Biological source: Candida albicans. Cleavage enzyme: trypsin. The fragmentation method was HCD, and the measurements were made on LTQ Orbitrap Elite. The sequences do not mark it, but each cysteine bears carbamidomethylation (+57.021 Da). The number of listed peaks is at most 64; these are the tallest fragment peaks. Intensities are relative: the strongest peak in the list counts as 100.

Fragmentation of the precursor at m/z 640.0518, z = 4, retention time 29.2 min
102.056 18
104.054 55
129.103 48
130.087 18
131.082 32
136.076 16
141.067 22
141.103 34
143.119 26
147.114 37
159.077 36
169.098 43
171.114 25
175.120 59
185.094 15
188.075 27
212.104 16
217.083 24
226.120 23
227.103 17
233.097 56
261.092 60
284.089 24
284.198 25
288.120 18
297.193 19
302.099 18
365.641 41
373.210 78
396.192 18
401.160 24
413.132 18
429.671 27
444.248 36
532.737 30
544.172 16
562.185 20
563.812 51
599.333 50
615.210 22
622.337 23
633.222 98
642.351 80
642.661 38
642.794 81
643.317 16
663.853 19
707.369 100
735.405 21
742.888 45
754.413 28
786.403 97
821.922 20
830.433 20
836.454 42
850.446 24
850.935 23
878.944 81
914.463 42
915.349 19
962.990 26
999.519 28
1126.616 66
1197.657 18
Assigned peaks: 147.114: y1 | 373.210: y3 | 444.248: y4 | 830.433: y7 | 1126.616: y10 | 563.812: y10++ | 1197.657: y11 | 599.333: y11++ | 663.853: y12++ | 707.369: y13++ | 742.888: y14++ | 786.403: y15++ | 821.922: y16++ | 878.944: y18++ | 914.463: y19++ | 962.990: y20++ | 261.092: b2 | 562.185: b5 | 633.222: b6 | 915.349: b10 | 129.103: y1-H2O | 130.087: y1-NH3 | 544.172: b5-H2O | 615.210: b6-H2O | 233.097: a2 | 131.082: int(AS-CO) | 141.067: int(AS-H2O) | 141.103: int(AP-CO) | 159.077: int(AS) | 169.098: int(AP) | 217.083: int(SE) | 226.120: int(PAG) | 227.103: int(PE) | 284.089: int(EGD-H2O) | 288.120: int(ASE) | 297.193: int(PAK) | 302.099: int(EGD) | 102.056: immonium E | 104.054: immonium M
Candidate peptides:
  MEEGDAPAGGASASEAPAKKEEAPEK | 0.99
Modified residues: none | Chemical formula: C105H169N29O43S | Calculated mass: 2556.1650 Da | Precursor error: +5.1 ppm | Share of listed intensity explained: 66% | Cleavages seen: 16 of 25 | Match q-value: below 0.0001 | Source protein: dihydrolipoyllysine-residue succinyltransferase (KGD2, A0A1D8PTH3) | Location: 132-157 | Protein's organism: Candida albicans | Observed mass: 2556.178 Da | Stretches of unproven order: M1-E2, E3-D5, P17-K19, K20-E22, P24-E25